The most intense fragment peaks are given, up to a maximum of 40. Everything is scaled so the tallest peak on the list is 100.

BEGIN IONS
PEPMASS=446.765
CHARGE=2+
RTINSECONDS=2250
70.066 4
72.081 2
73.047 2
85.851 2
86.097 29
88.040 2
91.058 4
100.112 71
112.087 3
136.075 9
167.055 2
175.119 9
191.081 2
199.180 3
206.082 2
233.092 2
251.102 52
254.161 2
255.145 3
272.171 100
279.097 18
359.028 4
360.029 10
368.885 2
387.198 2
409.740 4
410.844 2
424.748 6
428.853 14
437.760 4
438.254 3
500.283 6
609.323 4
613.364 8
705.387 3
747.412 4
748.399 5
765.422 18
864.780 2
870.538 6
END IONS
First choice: RPPRNPR (0.70) / another sequence or form (0.30)
Neutral mass: 891.515 Da
Fragment annotation:
| m/z | ion |
|---|---|
| 70.066 | imm(P) |
| 112.087 | imm(R-NH3) |
| 175.119 | y1 |
| 254.161 | b2 |
| 255.145 | y2-NH3 |
| 272.171 | y2 |
| 437.760 | p-H2O^2 |
| 438.254 | p-NH3^2 |

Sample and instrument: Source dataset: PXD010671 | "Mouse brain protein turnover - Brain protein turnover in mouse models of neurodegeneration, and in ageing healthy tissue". Taxonomy: Mus musculus. The study combines metabolic labelling of live mice with heavy lysine (K6) and proteomic profiling to measure protein turnover and abundance in brain and spinal cord. Mouse models of neurodegeneration (TgCRND8, App NL-F knockin, SOD1-G93A) at presymptomatic and symptomatic ages are compared with age-matched wild-type mice, and ageing wild-type mice are also compared. Recorded for this sample: medium: heavy lysine (13C6-lysine) diet. The proteins underwent trypsin digestion. The measurements used Q Exactive as the mass spectrometer and HCD for fragmentation.